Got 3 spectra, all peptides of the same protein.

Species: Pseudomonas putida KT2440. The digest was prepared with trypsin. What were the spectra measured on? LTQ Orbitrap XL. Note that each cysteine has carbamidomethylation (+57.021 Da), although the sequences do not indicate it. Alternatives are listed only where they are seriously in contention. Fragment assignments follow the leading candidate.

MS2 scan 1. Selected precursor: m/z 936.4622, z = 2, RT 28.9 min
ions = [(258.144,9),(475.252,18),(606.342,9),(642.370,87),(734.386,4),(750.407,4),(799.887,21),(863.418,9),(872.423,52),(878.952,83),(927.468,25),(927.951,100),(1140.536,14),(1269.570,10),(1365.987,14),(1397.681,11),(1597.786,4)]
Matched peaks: y(4) = 475.252, y(12)++ = 750.407, y(14)++ = 878.952, b(9) = 1140.536, b(10) = 1269.570, b(11) = 1397.681, b(13) = 1597.786, b(14)++ = 863.418, y(2)-NH3 = 258.144, p-H2O++ = 927.468, p-NH3++ = 927.951
ID: DQELNRQQQEKAEQK [firm]

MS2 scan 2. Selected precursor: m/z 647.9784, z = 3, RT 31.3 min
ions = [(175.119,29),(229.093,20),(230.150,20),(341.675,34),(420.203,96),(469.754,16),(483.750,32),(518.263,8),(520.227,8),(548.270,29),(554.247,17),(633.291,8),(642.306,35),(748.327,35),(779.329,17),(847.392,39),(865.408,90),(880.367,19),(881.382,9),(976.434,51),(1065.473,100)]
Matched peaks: y(1) = 175.119, y(4) = 518.263, y(5) = 633.291, y(6) = 748.327, y(7) = 847.392, y(8) = 976.434, b(4) = 554.247, b(5)++ = 341.675, b(8)++ = 483.750, b(9)++ = 548.270, p-NH3+++ = 642.306
ID: RMEHKGQVEVDDSQQR [firm]

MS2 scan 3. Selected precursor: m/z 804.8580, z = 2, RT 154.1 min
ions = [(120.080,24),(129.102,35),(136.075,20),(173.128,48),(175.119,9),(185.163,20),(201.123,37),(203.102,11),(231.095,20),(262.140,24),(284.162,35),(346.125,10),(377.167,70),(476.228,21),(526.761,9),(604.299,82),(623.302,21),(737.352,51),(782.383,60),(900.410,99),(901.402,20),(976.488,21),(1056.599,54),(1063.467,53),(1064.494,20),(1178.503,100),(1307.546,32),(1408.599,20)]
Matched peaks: y(2) = 262.140, y(3) = 377.167, y(5) = 623.302, y(6) = 737.352, y(7) = 900.410, y(8) = 1063.467, y(9) = 1178.503, y(10) = 1307.546, y(11) = 1408.599, b(2) = 201.123, y(1)-H2O = 129.102, b(3)-H2O = 284.162, a(2) = 173.128, int. TE-CO = 203.102, int. TE = 231.095, int. TED = 346.125, Imm-F = 120.080, Imm-Y = 136.075
ID: LSTEDYYNFVDDK [firm]

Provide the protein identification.
Nucleoprotein/polynucleotide-associated enzyme (PP_1658, Q88MB6).

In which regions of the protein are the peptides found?
RMEHKGQVEVDDSQQR (32-47), DQELNRQQQEKAEQK (60-74), LSTEDYYNFVDDK (92-104).

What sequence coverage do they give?
A total of 44 of 179 residues (25%).